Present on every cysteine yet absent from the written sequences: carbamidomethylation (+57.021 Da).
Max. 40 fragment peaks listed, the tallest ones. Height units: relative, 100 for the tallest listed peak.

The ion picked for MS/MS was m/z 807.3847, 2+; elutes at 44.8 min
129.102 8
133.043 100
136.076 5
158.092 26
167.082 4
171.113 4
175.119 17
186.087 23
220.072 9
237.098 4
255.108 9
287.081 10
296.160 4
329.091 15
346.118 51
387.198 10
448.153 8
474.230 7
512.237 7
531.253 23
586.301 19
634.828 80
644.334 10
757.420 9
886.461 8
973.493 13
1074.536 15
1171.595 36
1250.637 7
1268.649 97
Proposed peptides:
- NACPPTSELLGSPDR (99%)
PTMs: only the fixed ones; Mass error: +2.1 ppm; Cleavages seen: 12 of 14; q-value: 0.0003; Observed mass: 1612.755 Da; Residues the ladder does not order: N1-A2, P13-D14
Identified fragments:
129.102 8 n/a
133.043 100 imm C(cam)
136.076 5 n/a
158.092 26 a2
167.082 4 n/a
171.113 4 int LG
175.119 17 y1
186.087 23 b2
220.072 9 n/a
237.098 4 n/a
255.108 9 n/a
287.081 10 n/a
296.160 4 int PPT
329.091 15 b3-NH3
346.118 51 b3
387.198 10 y3
448.153 8 n/a
474.230 7 y4
512.237 7 int PPTSE
531.253 23 y5
586.301 19 y11++
634.828 80 y12++
644.334 10 y6
757.420 9 y7
886.461 8 y8
973.493 13 y9
1074.536 15 y10
1171.595 36 y11
1250.637 7 y12-H2O
1268.649 97 y12

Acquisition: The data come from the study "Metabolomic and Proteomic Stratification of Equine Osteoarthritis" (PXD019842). The sample material stems from Equus caballus. The sample: material: synovial fluid; extract: ProteoMiner depleted. The peptides come from proteins digested with trypsin. The experiment used Q Exactive as its mass spectrometer.